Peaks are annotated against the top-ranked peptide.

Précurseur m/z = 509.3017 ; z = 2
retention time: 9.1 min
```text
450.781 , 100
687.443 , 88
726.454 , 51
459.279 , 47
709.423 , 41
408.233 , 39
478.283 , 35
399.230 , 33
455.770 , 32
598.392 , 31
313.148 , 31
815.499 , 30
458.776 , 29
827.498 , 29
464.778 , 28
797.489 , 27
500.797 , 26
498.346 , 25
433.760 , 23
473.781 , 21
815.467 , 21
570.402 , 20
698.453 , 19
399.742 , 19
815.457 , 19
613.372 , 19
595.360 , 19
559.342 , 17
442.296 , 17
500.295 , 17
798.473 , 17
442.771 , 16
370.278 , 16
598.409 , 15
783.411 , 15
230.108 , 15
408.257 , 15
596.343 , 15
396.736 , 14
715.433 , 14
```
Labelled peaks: 559.34: y5; 687.44: y6 +K; 815.50: y7 +Q; 408.26: y7++; 458.78: y8++ +T; 815.47: b7; 408.23: b7++; 464.78: b8++ +L; 797.49: y7-H2O; 798.47: y7-NH3; 399.74: y7-NH3++; 313.15: b3-H2O; 399.23: b7-H2O++; 455.77: b8-H2O++; 500.30: p-H2O++
Possible identities:
1. TTQKKLDLA, 0.99
Precursor mass error: +2.2 ppm
Explained intensity: 40%
Bond coverage: 6 of 8
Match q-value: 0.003
Species: Mus musculus
Neutral mass: 1016.589 Da
Residues the ladder does not order: K5-D7

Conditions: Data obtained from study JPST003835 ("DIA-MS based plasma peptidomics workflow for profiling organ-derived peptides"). Derived from Mus musculus. The sample: material: kidney; extract: endogenous peptide extract. The experiment did not involve protease digestion of the sample. MS used: timsTOF HT.